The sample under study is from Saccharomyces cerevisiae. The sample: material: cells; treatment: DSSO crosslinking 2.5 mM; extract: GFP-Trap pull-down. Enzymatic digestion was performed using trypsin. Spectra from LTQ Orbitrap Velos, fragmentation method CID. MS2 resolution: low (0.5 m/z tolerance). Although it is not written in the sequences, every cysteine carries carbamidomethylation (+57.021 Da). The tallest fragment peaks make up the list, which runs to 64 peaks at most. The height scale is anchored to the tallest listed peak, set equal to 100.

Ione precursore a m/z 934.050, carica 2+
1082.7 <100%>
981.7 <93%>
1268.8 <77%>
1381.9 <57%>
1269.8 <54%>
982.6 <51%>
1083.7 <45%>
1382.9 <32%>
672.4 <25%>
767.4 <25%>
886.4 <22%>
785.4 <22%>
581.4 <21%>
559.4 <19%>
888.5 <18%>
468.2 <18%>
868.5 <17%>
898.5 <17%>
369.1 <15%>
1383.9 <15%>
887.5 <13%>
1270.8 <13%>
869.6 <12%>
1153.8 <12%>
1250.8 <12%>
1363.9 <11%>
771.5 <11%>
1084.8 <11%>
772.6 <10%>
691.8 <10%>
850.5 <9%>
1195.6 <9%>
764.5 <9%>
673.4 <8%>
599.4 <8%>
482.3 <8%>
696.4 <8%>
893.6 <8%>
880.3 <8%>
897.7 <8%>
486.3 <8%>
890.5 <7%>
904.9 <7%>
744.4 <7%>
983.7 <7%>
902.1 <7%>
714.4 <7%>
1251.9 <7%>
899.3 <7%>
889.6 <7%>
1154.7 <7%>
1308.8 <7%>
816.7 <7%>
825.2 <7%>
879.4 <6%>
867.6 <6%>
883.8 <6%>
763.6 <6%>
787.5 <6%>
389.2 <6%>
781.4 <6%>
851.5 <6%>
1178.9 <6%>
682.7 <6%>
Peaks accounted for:
ion	m/z
b(4)-H2O	369.1
y(3)	389.2
b(5)-H2O	468.2
y(9)-H2O²⁺	482.3
b(5)	486.3
y(5)	559.4
b(6)-H2O	581.4
b(6)	599.4
y(6)	672.4
y(6) 13C	673.4
b(7)-H2O	696.4
b(7)	714.4
b(8)-H2O	767.4
y(7)	771.5
b(8)	785.4
y(8)-NH3	867.6
b(9)-H2O	868.5
b(9)-H2O 13C	869.6
b(9)	886.4
b(9) 13C	887.5
y(9)	981.7
y(9) 13C	982.6
y(10)	1082.7
y(10) 13C	1083.7
y(11)	1153.8
y(11) 13C	1154.7
b(12)	1195.6
y(12)-H2O	1250.8
y(12)-H2O 13C	1251.9
y(12)	1268.8
y(12) 13C	1269.8
b(13)	1308.8
y(13)-H2O	1363.9
y(13)	1381.9
y(13) 13C	1382.9
Call: TVDAVLN[Deamidated]ATPIVLGLITR
Match probability: 0.99
Theoretical neutral mass: 1866.0826 Da
Intensity explained: 78%
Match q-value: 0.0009
Residues whose order the peaks leave open: T1-V5, P10-I11, G14-L15, I16-R18